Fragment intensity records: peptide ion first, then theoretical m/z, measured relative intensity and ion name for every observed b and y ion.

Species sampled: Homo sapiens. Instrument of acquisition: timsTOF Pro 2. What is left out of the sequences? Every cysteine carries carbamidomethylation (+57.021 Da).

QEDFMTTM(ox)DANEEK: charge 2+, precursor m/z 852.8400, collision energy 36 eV
373.14 64 b3
705.30 39 y6
752.29 38 b6
852.34 29 y7
853.34 100 b7
953.39 45 y8
1054.44 24 y9

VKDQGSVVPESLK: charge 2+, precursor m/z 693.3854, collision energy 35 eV
228.17 82 b2
343.20 55 b3
476.27 75 y4
528.28 86 b5
573.32 89 y5
615.31 14 b6
672.39 80 y6
714.38 100 b7
771.46 66 y7
813.45 90 b8
858.49 68 y8
915.51 54 y9
1039.54 32 b10
1043.57 58 y10
1158.60 66 y11
1286.70 48 y12

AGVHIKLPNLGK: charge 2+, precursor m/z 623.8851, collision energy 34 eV
317.22 74 y3
365.19 73 b4
431.26 46 y4
478.28 100 b5
528.31 41 y5
606.37 36 b6
641.40 60 y6
719.46 93 b7
769.49 41 y7
882.58 45 y8
930.55 31 b9
1019.64 8 y9
1043.64 35 b10
1100.66 19 b11

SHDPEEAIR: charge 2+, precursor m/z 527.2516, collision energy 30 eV
225.10 80 b2
288.20 5 y2
340.13 20 b3
359.24 14 y3
488.28 28 y4
695.26 21 b6
714.38 90 y6
766.30 10 b7
829.41 100 y7

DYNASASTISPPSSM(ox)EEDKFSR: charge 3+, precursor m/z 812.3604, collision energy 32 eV
279.10 14 b2
393.14 22 b3
464.18 36 b4
537.31 12 y4
551.21 28 b5
572.75 32 y9++
622.25 34 b6
664.79 52 y11++
709.28 42 b7
713.32 42 y12++
756.84 57 y13++
781.38 17 y6
810.33 11 b8
813.38 36 y14++
863.90 80 y15++
907.42 100 y16++
923.41 17 b9
942.94 38 y17++
986.45 60 y18++
1010.44 21 b10
1021.97 57 y19++
1057.46 9 y8
1078.99 48 y20++
1512.66 17 y13

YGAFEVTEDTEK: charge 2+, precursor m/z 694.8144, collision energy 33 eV
221.09 72 b2
292.13 40 b3
377.20 31 y3
439.20 52 b4
492.23 40 y4
568.24 73 b5
621.27 20 y5
667.31 29 b6
722.32 100 y6
821.39 55 y7
950.43 53 y8
1097.50 22 y9
1225.56 26 y11

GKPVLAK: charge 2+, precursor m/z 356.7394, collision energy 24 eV
218.15 18 y2
283.18 8 b3
331.23 24 y3
382.24 10 b4
430.30 10 y4
495.33 11 b5
527.36 100 y5
566.37 4 b6

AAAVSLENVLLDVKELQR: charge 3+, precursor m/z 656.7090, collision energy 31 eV
214.12 100 b3
416.26 10 y3
557.33 84 y9++
642.35 54 b7
728.41 59 y12++
784.95 95 y13++
828.47 68 y14++
878.00 55 y15++
913.52 49 y16++
1000.58 49 y8

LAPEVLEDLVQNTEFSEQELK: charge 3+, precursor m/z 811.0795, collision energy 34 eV
510.29 6 b5
517.30 15 y4
555.77 18 y9++
612.79 49 y10++
623.38 16 b6
646.34 30 y5
676.82 24 y11++
726.35 46 y12++
733.37 100 y6
752.42 27 b7
840.41 22 y14++
867.45 37 b8
880.44 60 y7
904.93 31 y15++
961.47 16 y16++
980.53 27 b9
1009.48 37 y8
1011.01 31 y17++
1079.60 31 b10
1110.53 21 y9
1124.05 34 y19++
1207.66 22 b11
1224.57 12 y10
1422.75 13 b13
1679.81 6 y14

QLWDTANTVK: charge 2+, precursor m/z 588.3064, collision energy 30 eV
242.15 8 b2
347.23 26 y3
428.23 4 b3
461.27 17 y4
532.31 28 y5
633.36 10 y6
748.38 60 y7
829.38 20 b7
930.43 19 b8
934.46 100 y8
1047.55 19 y9

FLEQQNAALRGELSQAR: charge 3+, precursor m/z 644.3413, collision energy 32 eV
231.13 2 y4++
261.16 8 b2
374.21 3 y3
390.20 12 b3
458.75 4 y8++
461.25 1 y4
515.29 8 y9++
518.26 3 b4
550.81 17 y10++
574.33 9 y5
586.31 2 b10++
586.33 7 y11++
643.35 19 y12++
646.32 3 b5
679.35 2 b12++
703.37 1 y6
707.38 30 y13++
735.89 2 b13++
760.36 2 b6
760.39 8 y7
771.41 47 y14++
831.40 2 b7
835.93 100 y15++
892.47 10 y16++
902.44 4 b8

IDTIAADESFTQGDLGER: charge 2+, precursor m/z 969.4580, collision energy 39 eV
304.16 56 y2
330.17 62 b3
361.18 59 y3
443.25 34 b4
474.27 53 y4
514.29 53 b5
585.32 100 b6
589.29 36 y5
646.32 82 y6
700.35 24 b7
774.37 46 y7
829.39 51 b8
875.42 71 y8
916.43 42 b9
1022.49 24 y9
1063.49 47 b10
1109.52 37 y10
1164.54 22 b11
1238.56 53 y11
1292.60 28 b12
1353.59 18 y12
1424.63 10 y13
1495.67 9 y14
1577.73 18 b15

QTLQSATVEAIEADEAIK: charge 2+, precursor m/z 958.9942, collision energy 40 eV
230.11 38 b2
260.20 40 y2
331.23 6 y3
343.20 22 b3
471.26 31 b4
558.29 60 b5
575.30 22 y5
629.33 23 b6
646.34 31 y6
730.37 11 b7
775.38 32 y7
829.44 5 b8
888.47 27 y8
958.48 31 b9
959.50 100 y9
1029.52 17 b10
1088.55 17 y10
1187.62 15 y11
1271.65 11 b12
1288.66 18 y12
1342.68 19 b13
1359.70 5 y13
1446.73 12 y14
1457.71 14 b14

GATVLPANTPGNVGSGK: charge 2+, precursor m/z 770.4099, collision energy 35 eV
230.11 22 b3
329.18 56 b4
348.19 15 y4
442.27 72 b5
447.26 9 y5
539.32 12 b6
561.30 25 y6
610.36 9 b7
618.32 16 y7
715.37 21 y8
724.40 13 b8
816.42 20 y9
825.45 13 b9
930.46 15 y10
1001.50 23 y11
1093.56 7 b12
1098.55 100 y12
1211.64 11 y13